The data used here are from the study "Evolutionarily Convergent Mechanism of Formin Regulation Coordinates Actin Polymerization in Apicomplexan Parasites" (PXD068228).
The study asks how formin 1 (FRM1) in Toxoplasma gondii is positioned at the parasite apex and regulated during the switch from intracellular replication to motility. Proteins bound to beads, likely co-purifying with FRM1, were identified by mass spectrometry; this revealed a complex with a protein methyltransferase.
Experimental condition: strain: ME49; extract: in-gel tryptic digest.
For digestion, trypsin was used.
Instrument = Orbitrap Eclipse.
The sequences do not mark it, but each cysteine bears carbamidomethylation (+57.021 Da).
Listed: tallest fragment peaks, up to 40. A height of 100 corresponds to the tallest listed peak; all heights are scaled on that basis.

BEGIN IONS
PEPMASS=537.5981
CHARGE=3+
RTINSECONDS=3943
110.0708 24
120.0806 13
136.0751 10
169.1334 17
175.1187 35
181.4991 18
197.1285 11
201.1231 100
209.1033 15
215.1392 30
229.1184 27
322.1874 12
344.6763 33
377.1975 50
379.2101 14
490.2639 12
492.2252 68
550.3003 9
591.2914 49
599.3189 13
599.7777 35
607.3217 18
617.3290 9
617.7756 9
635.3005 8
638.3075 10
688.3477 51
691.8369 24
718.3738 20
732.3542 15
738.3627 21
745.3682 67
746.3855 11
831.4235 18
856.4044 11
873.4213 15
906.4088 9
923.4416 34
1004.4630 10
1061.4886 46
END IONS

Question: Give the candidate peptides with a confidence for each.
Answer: DLLAHGMQGPVDAMR
How sure: confident, 99%

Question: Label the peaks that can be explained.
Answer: Imm-H 110.0708 | int. PV-CO 169.1334 | y1 175.1187 | int. PV 197.1285 | a2 201.1231 | int. AH 209.1033 | b2 229.1184 | int. LAH 322.1874 | y6++ 344.6763 | y3 377.1975 | int. LAHG 379.2101 | y4 492.2252 | b5 550.3003 | y5 591.2914 | y11++ 599.7777 | b6 607.3217 | y12++ 635.3005 | y6 688.3477 | y13++ 691.8369 | b7 738.3627 | y7 745.3682 | y8-NH3 856.4044 | y8 873.4213 | b9-NH3 906.4088 | b9 923.4416 | y9 1004.4630 | y10 1061.4886